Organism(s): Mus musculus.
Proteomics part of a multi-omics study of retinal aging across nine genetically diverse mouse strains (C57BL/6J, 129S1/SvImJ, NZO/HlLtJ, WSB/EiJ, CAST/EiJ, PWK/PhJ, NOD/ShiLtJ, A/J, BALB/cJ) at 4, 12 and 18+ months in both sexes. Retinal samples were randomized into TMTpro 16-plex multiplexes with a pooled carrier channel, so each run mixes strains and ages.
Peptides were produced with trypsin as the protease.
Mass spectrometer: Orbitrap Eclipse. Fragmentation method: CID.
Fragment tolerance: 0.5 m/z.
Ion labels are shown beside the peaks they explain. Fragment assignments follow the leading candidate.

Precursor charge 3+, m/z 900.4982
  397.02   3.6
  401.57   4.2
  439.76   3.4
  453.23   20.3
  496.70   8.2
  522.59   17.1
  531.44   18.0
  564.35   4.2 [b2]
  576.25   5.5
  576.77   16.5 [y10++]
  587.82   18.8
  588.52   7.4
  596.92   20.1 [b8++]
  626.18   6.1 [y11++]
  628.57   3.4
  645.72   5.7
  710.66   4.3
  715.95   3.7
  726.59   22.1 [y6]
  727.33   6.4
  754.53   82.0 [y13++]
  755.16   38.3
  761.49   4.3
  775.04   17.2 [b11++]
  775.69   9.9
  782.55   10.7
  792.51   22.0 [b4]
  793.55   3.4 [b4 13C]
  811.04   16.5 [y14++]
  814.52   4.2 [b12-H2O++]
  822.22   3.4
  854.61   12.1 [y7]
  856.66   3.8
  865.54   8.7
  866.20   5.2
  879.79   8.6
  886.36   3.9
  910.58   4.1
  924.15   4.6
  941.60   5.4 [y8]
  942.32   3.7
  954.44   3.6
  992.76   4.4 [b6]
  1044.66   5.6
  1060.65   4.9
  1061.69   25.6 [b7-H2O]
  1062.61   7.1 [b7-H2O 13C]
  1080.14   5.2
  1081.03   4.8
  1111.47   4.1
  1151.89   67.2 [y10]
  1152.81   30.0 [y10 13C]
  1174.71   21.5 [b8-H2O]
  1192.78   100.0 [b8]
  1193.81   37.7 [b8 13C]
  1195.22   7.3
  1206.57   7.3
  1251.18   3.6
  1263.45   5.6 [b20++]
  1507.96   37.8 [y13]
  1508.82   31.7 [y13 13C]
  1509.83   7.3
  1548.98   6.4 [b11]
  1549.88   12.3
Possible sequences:
1. [TMTpro]-VC[Carbamidomethyl]LDLSSLPC[Carbamidomethyl]VPLSQPVELLR (0.99)
Theoretical neutral mass: 2698.4722 Da
Precursor mass error: +0.2 ppm
Protein match: Protein arginine N-methyltransferase 9 (Prmt9, Q3U3W5)
Position in protein: 739-759
Organism: Mus musculus
Measured neutral mass: 2698.473 Da
Order not shown by the fragments: V1-C2, L3-D4, L5-S6, P9-C10, P12-L13, P16-L20